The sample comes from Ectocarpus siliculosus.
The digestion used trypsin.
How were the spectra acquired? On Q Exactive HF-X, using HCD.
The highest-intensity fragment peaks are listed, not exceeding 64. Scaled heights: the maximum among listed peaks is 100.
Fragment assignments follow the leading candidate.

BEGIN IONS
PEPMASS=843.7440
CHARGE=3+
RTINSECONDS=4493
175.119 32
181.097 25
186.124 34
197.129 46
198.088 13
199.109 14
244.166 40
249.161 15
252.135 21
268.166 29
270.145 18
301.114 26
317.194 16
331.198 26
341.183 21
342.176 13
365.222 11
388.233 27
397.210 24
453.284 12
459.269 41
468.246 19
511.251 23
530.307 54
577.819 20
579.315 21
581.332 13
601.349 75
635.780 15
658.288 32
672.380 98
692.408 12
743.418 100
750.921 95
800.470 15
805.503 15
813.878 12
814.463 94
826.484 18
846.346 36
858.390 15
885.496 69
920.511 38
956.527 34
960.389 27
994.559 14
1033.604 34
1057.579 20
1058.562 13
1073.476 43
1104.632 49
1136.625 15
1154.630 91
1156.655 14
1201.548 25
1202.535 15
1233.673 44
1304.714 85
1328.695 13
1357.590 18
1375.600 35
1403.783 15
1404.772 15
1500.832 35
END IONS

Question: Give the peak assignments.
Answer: 175.119 -> y1 +R, 317.194 -> y3 +AA, 388.233 -> y4 +A, 459.269 -> y5 +A, 530.307 -> y6 +A, 601.349 -> y7 +A, 672.380 -> y8 +A, 743.418 -> y9 +A, 814.463 -> y10 +A, 885.496 -> y11 +A, 956.527 -> y12 +A, 1057.579 -> y13 +T, 1154.630 -> y14 +P, 577.819 -> y14 2+, 1328.695 -> y16 +SS, 301.114 -> b4, 511.251 -> b6 +PI, 658.288 -> b7 +M(+15.99), 846.346 -> b9 +GM, 960.389 -> b11 +GG, 1073.476 -> b12 +I, 1201.548 -> b13 +Q, 1375.600 -> b15 +SS, 1136.625 -> y14-H2O, 1357.590 -> b15-H2O, 181.097 -> internal PT-H2O, 199.109 -> internal PT, 252.135 -> internal PTA-H2O, 270.145 -> internal PTA, 341.183 -> internal PTAA

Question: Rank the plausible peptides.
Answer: AGGDPIM(+15.99)GMGGIQSSPTAAAAAAAAAAAR (probable) / AGGDPIMGM(+15.99)GGIQSSPTAAAAAAAAAAAR (outside chance)
The peaks do not settle the modification site.
Probable second peptide in the scan: GKPVAEAIDLLTFSPK, 2+, precursor 843.48. Ions: 186.124 -> b2, 244.166 -> y2, 331.198 -> y3, 453.284 -> b5, 579.315 -> y5, 920.511 -> y8, 994.559 -> b10, 1104.632 -> y10, 1233.673 -> y11, 1304.714 -> y12, 1403.783 -> y13, 1500.832 -> y14